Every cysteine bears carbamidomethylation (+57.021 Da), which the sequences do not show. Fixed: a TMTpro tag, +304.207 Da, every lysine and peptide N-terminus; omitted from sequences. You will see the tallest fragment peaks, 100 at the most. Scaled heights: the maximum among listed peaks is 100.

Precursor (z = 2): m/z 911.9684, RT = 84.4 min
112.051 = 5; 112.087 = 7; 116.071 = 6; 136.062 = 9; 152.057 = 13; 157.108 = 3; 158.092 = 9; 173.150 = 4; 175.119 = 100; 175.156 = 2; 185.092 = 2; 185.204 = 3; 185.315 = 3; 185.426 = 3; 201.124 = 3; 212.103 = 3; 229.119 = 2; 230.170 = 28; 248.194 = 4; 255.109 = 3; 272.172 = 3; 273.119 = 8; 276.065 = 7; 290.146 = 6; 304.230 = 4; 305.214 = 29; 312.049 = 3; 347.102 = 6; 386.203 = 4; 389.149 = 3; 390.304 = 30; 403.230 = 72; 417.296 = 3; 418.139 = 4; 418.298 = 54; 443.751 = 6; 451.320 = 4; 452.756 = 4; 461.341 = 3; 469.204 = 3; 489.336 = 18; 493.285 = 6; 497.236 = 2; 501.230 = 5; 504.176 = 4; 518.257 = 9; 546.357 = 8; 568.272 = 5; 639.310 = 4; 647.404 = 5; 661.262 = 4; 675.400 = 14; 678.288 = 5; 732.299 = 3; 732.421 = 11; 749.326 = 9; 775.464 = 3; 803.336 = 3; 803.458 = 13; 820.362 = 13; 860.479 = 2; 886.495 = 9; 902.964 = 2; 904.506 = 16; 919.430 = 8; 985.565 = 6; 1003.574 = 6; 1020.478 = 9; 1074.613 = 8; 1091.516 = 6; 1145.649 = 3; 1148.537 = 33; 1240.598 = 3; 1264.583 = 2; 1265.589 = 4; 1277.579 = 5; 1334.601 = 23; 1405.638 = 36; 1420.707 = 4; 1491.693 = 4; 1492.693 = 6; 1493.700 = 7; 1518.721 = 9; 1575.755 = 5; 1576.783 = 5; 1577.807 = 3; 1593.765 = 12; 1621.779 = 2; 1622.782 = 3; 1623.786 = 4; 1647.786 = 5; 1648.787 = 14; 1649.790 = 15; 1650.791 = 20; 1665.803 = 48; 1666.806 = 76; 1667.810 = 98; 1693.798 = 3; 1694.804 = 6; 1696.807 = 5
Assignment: LAGEGATVAACDLDR
Estimated confidence: 99%
Calculated monoisotopic mass: 1821.9216 Da | From protein: (3R)-3-hydroxyacyl-CoA dehydrogenase (HSD17B8, Q92506) | Position in protein: 31-45 | Organism: Homo sapiens | Neutral mass: 1821.922 Da | Residues the ladder does not order: none
Fragment matches:
112.087 → Imm-R-NH3
157.108 → y1-H2O
158.092 → y1-NH3
175.119 → y1
201.124 → internal TV
229.119 → internal DL
273.119 → y2-NH3
276.065 → internal CD
290.146 → y2
305.214 → cleaved tag
347.102 → internal ACD
386.203 → y3-NH3
389.149 → internal CDL
390.304 → a1
403.230 → y3
418.139 → internal AACD
418.298 → b1
461.341 → a2
489.336 → b2
501.230 → y4-NH3
504.176 → internal CDLD
518.257 → y4
546.357 → b3
647.404 → a4
661.262 → y5-NH3
675.400 → b4
678.288 → y5
732.299 → y6-NH3
732.421 → b5
749.326 → y6
775.464 → a6
803.336 → y7-NH3
803.458 → b6
820.362 → y7
886.495 → b7-H2O
902.964 → parent-H2O(2+)
904.506 → b7
919.430 → y8
985.565 → b8-H2O
1003.574 → b8
1020.478 → y9
1074.613 → b9
1091.516 → y10
1145.649 → b10
1148.537 → y11
1277.579 → y12
1334.601 → y13
1405.638 → y14
1420.707 → b12

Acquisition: The specimen is from Homo sapiens. enzyme=trypsin. The measurements used Orbitrap Exploris 480 as the mass spectrometer and HCD for fragmentation.